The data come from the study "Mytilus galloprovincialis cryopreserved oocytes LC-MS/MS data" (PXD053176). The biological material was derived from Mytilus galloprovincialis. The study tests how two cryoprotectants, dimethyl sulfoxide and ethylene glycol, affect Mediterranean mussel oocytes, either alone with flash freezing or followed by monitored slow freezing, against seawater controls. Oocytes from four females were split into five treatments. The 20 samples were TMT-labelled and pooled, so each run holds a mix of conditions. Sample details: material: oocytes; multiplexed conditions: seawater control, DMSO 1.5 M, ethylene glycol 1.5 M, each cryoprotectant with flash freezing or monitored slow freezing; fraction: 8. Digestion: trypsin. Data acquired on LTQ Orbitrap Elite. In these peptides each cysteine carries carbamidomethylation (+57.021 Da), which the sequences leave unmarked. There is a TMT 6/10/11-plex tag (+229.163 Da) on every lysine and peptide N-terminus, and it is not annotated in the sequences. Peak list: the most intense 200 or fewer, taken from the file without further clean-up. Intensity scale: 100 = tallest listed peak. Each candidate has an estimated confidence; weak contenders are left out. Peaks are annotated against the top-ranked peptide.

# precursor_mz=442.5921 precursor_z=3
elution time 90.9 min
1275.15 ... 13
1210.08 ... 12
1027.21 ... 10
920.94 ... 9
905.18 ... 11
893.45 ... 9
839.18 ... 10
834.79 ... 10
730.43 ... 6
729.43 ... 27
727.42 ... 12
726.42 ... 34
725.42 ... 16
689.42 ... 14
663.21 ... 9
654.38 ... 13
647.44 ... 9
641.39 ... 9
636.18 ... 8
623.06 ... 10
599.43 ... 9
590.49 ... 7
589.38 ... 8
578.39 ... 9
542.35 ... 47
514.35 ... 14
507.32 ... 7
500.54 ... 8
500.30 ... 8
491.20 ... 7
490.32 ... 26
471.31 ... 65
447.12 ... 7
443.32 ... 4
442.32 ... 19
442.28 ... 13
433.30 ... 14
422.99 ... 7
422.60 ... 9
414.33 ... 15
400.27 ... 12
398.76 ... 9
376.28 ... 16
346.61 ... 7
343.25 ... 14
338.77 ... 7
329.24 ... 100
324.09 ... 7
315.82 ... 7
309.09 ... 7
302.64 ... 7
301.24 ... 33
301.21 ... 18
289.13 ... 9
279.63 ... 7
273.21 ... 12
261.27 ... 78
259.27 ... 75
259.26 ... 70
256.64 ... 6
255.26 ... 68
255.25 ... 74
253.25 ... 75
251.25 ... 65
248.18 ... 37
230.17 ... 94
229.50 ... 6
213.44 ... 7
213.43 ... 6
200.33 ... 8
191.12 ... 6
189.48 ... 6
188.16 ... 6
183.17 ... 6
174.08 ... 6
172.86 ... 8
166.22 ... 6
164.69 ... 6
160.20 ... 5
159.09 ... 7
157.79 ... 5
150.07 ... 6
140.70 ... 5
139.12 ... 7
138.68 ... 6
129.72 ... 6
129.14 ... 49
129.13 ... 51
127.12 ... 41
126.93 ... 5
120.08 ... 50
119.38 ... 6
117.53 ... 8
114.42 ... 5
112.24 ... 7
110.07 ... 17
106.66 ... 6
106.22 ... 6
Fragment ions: y1 (376.28), y2 (433.30), y3 (490.32), b1 (301.21), b2 (400.27), b3 (471.31), b4 (542.35), b5 (689.42), a1 (273.21), a4 (514.35), imm(F) (120.08), cleaved tag (230.17), tag reporter (127.12), tag reporter (129.13), tag reporter (129.14)
Leading candidate: AVAAFM(ox)GGK
Probability correct: 99%
Other possibilities: none
Matched intensity: 28% | Cleavages seen: 8 of 8 | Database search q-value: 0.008 | Protein: Hydroxysteroid dehydrogenase-like protein 2 (MGAL_10B011465, A0A8B6BVE0) | Location: 383-391 | Protein's organism: Mytilus galloprovincialis | Neutral mass: 1324.754 Da | Stretches of unproven order: none